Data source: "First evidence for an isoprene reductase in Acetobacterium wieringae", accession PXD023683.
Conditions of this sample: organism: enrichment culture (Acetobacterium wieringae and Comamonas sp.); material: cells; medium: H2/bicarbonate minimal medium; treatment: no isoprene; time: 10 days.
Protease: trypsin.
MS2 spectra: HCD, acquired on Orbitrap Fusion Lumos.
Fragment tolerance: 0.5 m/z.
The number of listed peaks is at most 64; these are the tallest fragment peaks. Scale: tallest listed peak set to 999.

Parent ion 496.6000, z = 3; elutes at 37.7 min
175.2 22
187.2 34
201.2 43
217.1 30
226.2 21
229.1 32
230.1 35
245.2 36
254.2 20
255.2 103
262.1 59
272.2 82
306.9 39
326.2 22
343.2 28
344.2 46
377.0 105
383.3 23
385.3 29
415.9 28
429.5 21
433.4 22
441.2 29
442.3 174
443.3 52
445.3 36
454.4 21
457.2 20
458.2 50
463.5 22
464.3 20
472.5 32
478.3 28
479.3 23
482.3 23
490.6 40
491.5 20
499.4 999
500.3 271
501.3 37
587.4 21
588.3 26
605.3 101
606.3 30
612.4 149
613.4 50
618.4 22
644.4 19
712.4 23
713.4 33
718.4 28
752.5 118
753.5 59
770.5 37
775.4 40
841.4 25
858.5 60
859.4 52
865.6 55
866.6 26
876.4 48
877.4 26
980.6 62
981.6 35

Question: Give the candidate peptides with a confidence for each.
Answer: FNDLDLGTIGGLPR
Match confidence: secure

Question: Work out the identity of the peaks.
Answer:
175.2  y1
272.2  y2
385.3  y3
442.3  y4
499.4  y5
612.4  y6
713.4  y7
770.5  y8
262.1  b2
605.3  b5
718.4  b6
775.4  b7
876.4  b8
254.2  y2-18
255.2  y2-17
482.3  y5-17
752.5  y8-18
245.2  b2-17
588.3  b5-17
858.5  b8-18
377.0  y8-18^2 or b3
443.3  y4+i
500.3  y5+i
606.3  b5+i
613.4  y6+i
877.4  b8+i

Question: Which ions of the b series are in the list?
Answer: b2, b5, b6, b7 and b8.